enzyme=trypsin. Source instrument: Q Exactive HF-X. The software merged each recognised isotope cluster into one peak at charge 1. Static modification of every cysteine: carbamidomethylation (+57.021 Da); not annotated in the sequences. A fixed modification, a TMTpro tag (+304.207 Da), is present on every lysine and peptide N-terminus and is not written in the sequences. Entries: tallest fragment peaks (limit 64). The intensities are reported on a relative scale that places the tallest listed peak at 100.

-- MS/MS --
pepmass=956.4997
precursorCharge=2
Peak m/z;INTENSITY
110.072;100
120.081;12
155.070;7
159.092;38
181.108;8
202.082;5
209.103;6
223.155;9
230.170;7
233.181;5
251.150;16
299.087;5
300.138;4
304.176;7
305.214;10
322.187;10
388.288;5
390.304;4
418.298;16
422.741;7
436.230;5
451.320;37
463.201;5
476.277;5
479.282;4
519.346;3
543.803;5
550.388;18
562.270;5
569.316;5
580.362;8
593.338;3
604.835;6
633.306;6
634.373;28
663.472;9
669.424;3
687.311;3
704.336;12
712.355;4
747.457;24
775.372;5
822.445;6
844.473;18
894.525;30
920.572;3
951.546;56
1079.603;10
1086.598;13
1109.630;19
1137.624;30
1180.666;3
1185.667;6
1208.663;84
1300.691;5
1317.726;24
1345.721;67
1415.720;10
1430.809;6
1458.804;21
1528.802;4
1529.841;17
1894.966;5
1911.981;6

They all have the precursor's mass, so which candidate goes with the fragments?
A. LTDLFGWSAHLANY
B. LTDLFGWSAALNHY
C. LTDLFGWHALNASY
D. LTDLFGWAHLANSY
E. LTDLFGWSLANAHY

The peptide is LTDLFGWAHLANSY (D). Series b and y, matched ions: 8 for A, 8 for B, 11 for C, 14 for D and 8 for E.

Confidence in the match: 99%
What each peak is:
110.072 immonium H
1208.663 b8
1345.721 b9
951.546 b6
159.092 immonium W
894.525 b5
1137.624 b7
634.373 b3
1317.726 a9
747.457 b4
1458.804 b10
1109.630 a7
1529.841 b11
418.298 b1
251.150 int. HL
120.081 immonium F
704.336 y6
322.187 int. AHL
305.214 whole tag
223.155 int. HL-CO
181.108 int. AH-CO
209.103 int. AH
1430.809 a10
822.445 b12^2
1911.981 precursor
202.082 int. NS
775.372 y7
436.230 int. HLAN
390.304 a1
1180.666 a8
687.311 y6-NH3
519.346 b2